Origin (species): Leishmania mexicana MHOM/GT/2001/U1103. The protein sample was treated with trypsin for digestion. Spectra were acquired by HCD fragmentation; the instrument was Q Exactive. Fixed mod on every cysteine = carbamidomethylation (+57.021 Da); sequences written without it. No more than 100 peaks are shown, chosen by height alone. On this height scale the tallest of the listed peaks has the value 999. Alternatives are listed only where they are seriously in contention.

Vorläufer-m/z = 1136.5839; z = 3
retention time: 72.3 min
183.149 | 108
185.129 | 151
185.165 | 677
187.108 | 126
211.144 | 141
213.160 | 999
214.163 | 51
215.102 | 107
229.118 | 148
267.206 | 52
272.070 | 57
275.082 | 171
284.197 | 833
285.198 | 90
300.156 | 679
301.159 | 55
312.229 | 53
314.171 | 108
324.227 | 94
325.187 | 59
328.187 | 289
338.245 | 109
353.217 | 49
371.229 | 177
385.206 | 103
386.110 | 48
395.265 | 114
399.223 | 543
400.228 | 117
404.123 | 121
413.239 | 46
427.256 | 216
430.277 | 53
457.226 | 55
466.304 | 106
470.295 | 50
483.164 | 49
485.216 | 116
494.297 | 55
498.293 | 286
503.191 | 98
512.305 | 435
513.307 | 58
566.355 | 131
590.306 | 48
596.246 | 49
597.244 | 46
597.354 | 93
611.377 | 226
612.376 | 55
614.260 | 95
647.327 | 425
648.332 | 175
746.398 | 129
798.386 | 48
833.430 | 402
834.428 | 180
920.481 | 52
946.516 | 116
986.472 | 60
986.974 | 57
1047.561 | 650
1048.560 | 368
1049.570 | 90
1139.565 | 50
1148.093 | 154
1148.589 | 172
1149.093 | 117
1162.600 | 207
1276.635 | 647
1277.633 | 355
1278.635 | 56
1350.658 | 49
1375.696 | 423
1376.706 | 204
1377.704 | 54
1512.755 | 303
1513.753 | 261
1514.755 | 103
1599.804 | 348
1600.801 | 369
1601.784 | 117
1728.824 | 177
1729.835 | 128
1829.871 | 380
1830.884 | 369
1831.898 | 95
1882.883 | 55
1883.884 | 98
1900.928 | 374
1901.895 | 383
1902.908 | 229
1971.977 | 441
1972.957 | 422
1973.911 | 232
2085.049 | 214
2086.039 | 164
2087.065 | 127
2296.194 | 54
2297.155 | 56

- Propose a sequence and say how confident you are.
  LVALDVVECNPLLAATESHVNDTISVGCAIAR (0.99)

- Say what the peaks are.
  m/z 430.277: y4
m/z 590.306: y5 +C
m/z 647.327: y6 +G
m/z 746.398: y7 +V
m/z 833.430: y8 +S
m/z 946.516: y9 +I
m/z 1047.561: y10 +T
m/z 1162.600: y11 +D
m/z 1276.635: y12 +N
m/z 1375.696: y13 +V
m/z 1512.755: y14 +H
m/z 1599.804: y15 +S
m/z 1728.824: y16 +E
m/z 1829.871: y17 +T
m/z 1900.928: y18 +A
m/z 1971.977: y19 +A
m/z 986.472: y19++
m/z 2085.049: y20 +L
m/z 1148.093: y22++ +PL
m/z 213.160: b2 +LV
m/z 284.197: b3 +A
m/z 512.305: b5 +LD
m/z 611.377: b6 +V
m/z 1882.883: y18-H2O
m/z 1883.884: y18-NH3
m/z 1139.565: y22-NH3++
m/z 494.297: b5-H2O
m/z 185.165: a2
m/z 183.149: int. PL-CO
m/z 185.129: int. AL
m/z 187.108: int. SV
m/z 211.144: int. PL
m/z 215.102: int. DV
m/z 229.118: int. LD
m/z 275.082: int. CN
m/z 300.156: int. ALD
m/z 314.171: int. DVV
m/z 324.227: int. PLL
m/z 325.187: int. NPL
m/z 328.187: int. LDV
m/z 386.110: int. ECN-H2O
m/z 395.265: int. PLLA
m/z 399.223: int. VALD
m/z 404.123: int. ECN
m/z 427.256: int. LDVV
m/z 466.304: int. PLLAA
m/z 485.216: int. CNPL
m/z 503.191: int. VECN
m/z 214.163: b2 isotope
m/z 285.198: b3 isotope
m/z 301.159: int. ALD isotope
m/z 400.228: int. VALD isotope
m/z 513.307: b5 isotope
m/z 612.376: b6 isotope
m/z 648.332: y6 isotope
m/z 834.428: y8 isotope
m/z 986.974: y19++ isotope
m/z 1048.560: y10 isotope
m/z 1049.570: y10 2nd isotope
m/z 1148.589: y22++ isotope
m/z 1149.093: y22++ 2nd isotope
m/z 1277.633: y12 isotope
m/z 1278.635: y12 2nd isotope
m/z 1376.706: y13 isotope
m/z 1377.704: y13 2nd isotope
m/z 1513.753: y14 isotope
m/z 1514.755: y14 2nd isotope
m/z 1600.801: y15 isotope
m/z 1729.835: y16 isotope
m/z 1830.884: y17 isotope
m/z 1831.898: y17 2nd isotope
m/z 2086.039: y20 isotope